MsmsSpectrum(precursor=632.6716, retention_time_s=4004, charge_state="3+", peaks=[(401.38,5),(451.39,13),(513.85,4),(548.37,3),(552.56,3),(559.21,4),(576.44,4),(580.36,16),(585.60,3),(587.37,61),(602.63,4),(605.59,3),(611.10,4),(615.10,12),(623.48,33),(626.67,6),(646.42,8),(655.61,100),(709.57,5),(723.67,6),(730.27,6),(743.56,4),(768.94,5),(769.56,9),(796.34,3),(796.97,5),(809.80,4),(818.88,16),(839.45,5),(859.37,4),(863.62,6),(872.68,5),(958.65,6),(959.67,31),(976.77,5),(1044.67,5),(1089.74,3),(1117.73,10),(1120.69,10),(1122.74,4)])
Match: LFVGGIPWDTTEEK[iTRAQ8plex]
Confidence in the match: 99%
Lower-ranked matches: -
Elemental formula: C81[13C]7H134N19[15N]O26; Calculated mass: 1894.9983 Da; Mass error: -2.8 ppm; Explained intensity: 51%; Bonds covered: 7 of 13; Order taken from the database: L1-F2, G4-I6, P7-W8, D9-T11
Fragment assignments:
y1 451.39
y6++ 513.85
y2 580.36
b6 587.37
y8-H2O++ 646.42
y8++ 655.61
y3 709.57
y11++ 768.94
y12++ 818.88

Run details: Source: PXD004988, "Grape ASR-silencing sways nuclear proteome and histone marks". The material is from Vitis vinifera. Protease: trypsin. Source instrument: LTQ Orbitrap Velos. Fragment masses are of low resolution, good to about 0.5 m/z.